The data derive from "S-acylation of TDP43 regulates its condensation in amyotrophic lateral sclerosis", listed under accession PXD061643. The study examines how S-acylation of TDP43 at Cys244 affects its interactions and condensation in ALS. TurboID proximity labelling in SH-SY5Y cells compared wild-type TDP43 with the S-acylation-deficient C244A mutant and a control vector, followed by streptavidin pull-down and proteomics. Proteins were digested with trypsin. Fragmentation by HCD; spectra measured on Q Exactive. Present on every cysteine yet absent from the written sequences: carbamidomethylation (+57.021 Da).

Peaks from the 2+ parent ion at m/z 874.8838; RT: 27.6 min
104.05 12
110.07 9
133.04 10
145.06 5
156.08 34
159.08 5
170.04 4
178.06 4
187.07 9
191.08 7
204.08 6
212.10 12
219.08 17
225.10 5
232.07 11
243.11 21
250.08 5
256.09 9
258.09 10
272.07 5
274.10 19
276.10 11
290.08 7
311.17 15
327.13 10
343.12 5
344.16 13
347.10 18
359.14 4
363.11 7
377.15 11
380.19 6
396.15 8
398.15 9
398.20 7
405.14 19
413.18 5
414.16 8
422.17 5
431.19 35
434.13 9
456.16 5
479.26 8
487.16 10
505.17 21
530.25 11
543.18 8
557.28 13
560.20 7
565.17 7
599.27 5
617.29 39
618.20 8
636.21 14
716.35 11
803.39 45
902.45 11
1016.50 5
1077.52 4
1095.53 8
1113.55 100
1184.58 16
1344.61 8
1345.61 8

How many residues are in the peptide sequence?
Residue count: 17.

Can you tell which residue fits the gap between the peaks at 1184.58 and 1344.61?
Difference 160.03, in line with cysteine (C) with carbamidomethylation (residue mass 160.03).

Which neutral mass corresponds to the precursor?
1747.753 Da, from (m/z − 1.00728) × 2.

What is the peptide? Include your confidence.
MSGECAPNVSVSVSTSH - very strong, 99%

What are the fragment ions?
104.05 M immonium, 110.07 H immonium, 133.04 C(cam) immonium, 145.06 internal-SG, 156.08 y1+, 159.08 internal-GE-CO, 187.07 internal-GE, 191.08 a2+, 204.08 internal-CA-CO, 212.10 internal-PN, 219.08 b2+, 225.10 y2-H2O+, 232.07 internal-CA, 243.11 y2+, 256.09 internal-SGE-H2O, 258.09 b3-H2O+, 272.07 internal-EC-H2O, 274.10 internal-SGE, 276.10 b3+, 290.08 internal-EC, 311.17 internal-PNV, 344.16 y3+, 347.10 internal-GEC, 377.15 a4+, 398.20 internal-PNVS, 405.14 b4+, 413.18 y4-H2O+, 431.19 y4+, 434.13 internal-SGEC, 530.25 y5+, 557.28 y11++, 565.17 b5+, 599.27 y6-H2O+, 617.29 y6+, 618.20 b6-H2O+, 636.21 b6+, 716.35 y7+, 803.39 y8+, 902.45 y9+, 1016.50 y10+, 1095.53 y11-H2O+, 1113.55 y11+, 1184.58 y12+, 1344.61 y13+, 1345.61 y13+ isotope

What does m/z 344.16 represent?
The peak at m/z 344.16 comes from y3+, that is, the last 3 residues (TSH), charge 1+.

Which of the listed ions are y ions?
y1, y2, y3, y4, y5, y6, y7, y8, y9, y10, y11, y12 and y13.

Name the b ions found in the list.
b2, b3, b4, b5 and b6.